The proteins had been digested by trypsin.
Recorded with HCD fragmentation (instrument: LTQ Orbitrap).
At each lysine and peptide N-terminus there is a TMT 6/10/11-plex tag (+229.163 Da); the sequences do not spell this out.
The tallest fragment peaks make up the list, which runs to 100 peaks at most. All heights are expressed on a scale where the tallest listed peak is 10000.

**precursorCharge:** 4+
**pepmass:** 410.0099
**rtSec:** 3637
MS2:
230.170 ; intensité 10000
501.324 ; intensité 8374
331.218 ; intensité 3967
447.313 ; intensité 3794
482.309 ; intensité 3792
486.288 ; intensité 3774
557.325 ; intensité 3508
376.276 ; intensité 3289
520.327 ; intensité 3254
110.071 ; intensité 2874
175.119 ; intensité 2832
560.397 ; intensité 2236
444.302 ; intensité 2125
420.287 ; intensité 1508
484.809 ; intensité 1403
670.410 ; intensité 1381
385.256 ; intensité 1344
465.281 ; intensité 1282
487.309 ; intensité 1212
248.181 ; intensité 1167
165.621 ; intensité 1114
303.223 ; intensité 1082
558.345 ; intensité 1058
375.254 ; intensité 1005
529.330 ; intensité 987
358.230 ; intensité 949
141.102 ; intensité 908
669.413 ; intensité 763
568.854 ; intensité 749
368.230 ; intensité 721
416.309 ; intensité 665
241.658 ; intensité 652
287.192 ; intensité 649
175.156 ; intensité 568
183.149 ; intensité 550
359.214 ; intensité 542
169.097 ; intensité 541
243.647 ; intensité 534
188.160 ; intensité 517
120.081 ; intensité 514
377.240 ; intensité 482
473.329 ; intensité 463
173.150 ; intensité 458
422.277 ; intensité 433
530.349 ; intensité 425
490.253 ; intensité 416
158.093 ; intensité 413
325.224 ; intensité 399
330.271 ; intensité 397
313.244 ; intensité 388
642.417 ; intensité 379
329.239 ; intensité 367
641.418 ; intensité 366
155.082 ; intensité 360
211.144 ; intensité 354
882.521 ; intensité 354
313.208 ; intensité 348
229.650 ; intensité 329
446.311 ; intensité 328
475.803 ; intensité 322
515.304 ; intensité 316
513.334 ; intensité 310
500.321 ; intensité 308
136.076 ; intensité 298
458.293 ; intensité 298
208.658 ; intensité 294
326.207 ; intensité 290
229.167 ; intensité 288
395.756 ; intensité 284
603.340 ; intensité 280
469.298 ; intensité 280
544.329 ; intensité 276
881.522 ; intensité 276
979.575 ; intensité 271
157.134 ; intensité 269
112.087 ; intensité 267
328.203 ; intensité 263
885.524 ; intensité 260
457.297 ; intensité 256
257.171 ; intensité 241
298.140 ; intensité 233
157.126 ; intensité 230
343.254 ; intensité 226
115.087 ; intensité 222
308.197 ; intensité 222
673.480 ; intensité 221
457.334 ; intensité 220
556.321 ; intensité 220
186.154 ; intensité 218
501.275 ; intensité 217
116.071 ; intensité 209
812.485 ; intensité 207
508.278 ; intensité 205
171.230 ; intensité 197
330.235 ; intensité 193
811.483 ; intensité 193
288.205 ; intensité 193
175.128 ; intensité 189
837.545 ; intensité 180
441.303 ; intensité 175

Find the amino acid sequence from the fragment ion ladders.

The neutral mass of the precursor (m/z 410.0099, 4+) is 1636.010 Da.

y ladder from the C-terminus, baseline water + proton = 19.018:
y1 175.119: +156.101 = R
y2 288.205: +113.086 = L/I
y3 385.256: +97.051 = P
y4 482.309: +97.053 = P
Gap between the last y ion and the whole peptide (MH+): 1154.71 = a gap that this step does not resolve

b ladder from the N-terminus, baseline proton = 1.007:
b1 331.218: +330.211 = T with the terminal +229.16
b2 444.302: +113.084 = L/I
b3 501.324: +57.022 = G
b5 669.413: +168.089 = a gap that may be A + P (this step gives no order)

Between the cleavages of b 669.413 and y 482.309, by the precursor mass: 486.30 = a gap that may be E + K(+229.16) (this step gives no order)

These steps get as far as TLG[gap 168.089][gap 486.30]PPLR, leaving the gaps open. Read L as L or I.

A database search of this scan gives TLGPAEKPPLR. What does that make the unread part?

168.089 Da is PA, whose residues add up to 168.090.
486.30 Da is EK[TMT6plex], whose residues add up to 486.300.
Its calculated mass is 1636.008 Da, and the precursor gives 1636.010.

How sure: 99%
What each peak is: 175.119 (y1); 288.205 (y2); 385.256 (y3); 482.309 (y4); 241.658 (y4++); 420.287 (y5++); 484.809 (y6++); 520.327 (y7++); 568.854 (y8++); 331.218 (b1); 444.302 (b2); 501.324 (b3); 669.413 (b5); 158.093 (y1-NH3); 368.230 (y3-NH3); 465.281 (y4-NH3); 475.803 (y6-H2O++); 303.223 (a1); 416.309 (a2); 473.329 (a3); 641.418 (a5); 298.140 (int(PAE)); 308.197 (int(PPL)); 558.345 (int(AEK)); 112.087 (imm. R-NH3); 230.170 (whole tag)